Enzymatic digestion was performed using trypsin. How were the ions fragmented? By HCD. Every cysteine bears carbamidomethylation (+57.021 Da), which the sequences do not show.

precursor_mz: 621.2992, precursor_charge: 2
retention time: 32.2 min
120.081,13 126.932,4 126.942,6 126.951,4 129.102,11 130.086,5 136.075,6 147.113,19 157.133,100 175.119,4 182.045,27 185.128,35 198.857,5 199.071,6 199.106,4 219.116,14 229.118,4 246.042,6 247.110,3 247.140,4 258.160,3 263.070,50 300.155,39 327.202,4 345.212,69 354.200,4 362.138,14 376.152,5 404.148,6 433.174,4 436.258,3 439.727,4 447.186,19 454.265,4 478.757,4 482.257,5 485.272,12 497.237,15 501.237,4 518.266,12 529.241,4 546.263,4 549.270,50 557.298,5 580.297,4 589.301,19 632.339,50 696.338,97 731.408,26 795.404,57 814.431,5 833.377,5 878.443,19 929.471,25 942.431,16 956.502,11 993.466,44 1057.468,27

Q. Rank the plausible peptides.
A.
1. ALDM(ox)VFGM(ox)PTK (confidence 99%)

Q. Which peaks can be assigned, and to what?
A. 120.081 imm(F); 129.102 y1-H2O; 130.086 y1-NH3; 147.113 y1; 157.133 a2; 185.128 b2; 199.106 internal PT; 219.116 internal M(ox)V-CO; 229.118 internal LD; 247.110 internal M(ox)V; 263.070 internal DM(ox); 300.155 b3; 327.202 y3-H2O; 345.212 y3; 362.138 internal DM(ox)V; 376.152 internal LDM(ox); 447.186 b4; 482.257 b5-CH4SO; 485.272 y5-CH4SO; 497.237 y9-CH4SO++; 518.266 a5; 529.241 y9++; 546.263 b5; 549.270 y5; 589.301 precursor-CH4SO++; 632.339 y6-CH4SO; 696.338 y6; 731.408 y7-CH4SO; 795.404 y7; 878.443 y8-CH4SO; 993.466 y9-CH4SO; 1057.468 y9

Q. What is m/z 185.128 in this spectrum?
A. Ion: b2. m/z: 185.128. Corresponds to the first 2 residues (AL), charge 1+.

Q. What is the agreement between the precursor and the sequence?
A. Calc. m/z 621.2989, error +0.5 ppm.

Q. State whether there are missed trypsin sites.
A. No.